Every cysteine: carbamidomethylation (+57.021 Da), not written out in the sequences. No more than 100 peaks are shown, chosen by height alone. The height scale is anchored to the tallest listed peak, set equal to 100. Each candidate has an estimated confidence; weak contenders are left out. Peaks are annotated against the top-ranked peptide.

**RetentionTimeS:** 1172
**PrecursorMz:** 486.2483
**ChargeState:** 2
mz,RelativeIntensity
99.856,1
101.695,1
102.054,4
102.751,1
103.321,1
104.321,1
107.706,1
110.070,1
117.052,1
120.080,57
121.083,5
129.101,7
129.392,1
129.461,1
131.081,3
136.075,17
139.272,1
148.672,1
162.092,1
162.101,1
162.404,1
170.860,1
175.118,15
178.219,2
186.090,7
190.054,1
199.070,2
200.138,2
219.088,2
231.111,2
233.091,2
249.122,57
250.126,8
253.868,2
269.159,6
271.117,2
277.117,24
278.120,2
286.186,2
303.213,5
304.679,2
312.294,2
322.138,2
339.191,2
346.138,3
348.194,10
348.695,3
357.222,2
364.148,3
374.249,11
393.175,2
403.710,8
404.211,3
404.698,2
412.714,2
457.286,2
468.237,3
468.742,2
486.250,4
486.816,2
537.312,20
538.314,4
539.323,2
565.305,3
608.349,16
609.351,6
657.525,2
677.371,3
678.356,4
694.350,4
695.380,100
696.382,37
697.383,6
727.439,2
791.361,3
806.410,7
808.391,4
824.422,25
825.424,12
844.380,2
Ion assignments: 102.05: imm. E | 120.08: imm. F | 121.08: imm. F M+1 | 136.08: imm. Y | 175.12: y1 | 200.14: int(AK) | 249.12: a2 | 250.13: a2 M+1 | 269.16: y4^2 | 277.12: b2 | 278.12: b2 M+1 | 286.19: y2-NH3 | 303.21: y2 | 304.68: y5^2 | 322.14: int(SAY) | 339.19: y6-H2O^2 | 346.14: b3-H2O | 348.19: y6^2 | 348.70: y6^2 M+1 | 357.22: y3-NH3 | 364.15: b3 | 374.25: y3 | 393.18: int(SAYA) | 403.71: y7-H2O^2 | 404.21: y7-H2O^2 M+1 | 412.71: y7^2 | 486.25: precursor^2 | 537.31: y4 | 538.31: y4 M+1 | 608.35: y5 | 609.35: y5 M+1 | 677.37: y6-H2O | 678.36: y6-NH3 | 695.38: y6 | 696.38: y6 M+1 | 697.38: y6 M+2 | 806.41: y7-H2O | 824.42: y7 | 825.42: y7 M+1
Suggested sequence: FESAYAKR
Reliability: 99%
Mods: none
Mass error: -5.3 ppm
Source protein: Organic solvent tolerance protein OstA-like protein (Fjoh_4586, A5FB33)
Protein positions: 331-338
Order not shown by the fragments: none

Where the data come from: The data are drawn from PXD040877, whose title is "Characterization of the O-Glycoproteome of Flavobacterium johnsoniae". Species of origin: Flavobacterium johnsoniae UW101. The sample: strain: UW101; material: soluble fraction; extract: SDS-PAGE gel bands, trypsin digest. Digested with trypsin. The spectra were recorded on Orbitrap Fusion Lumos.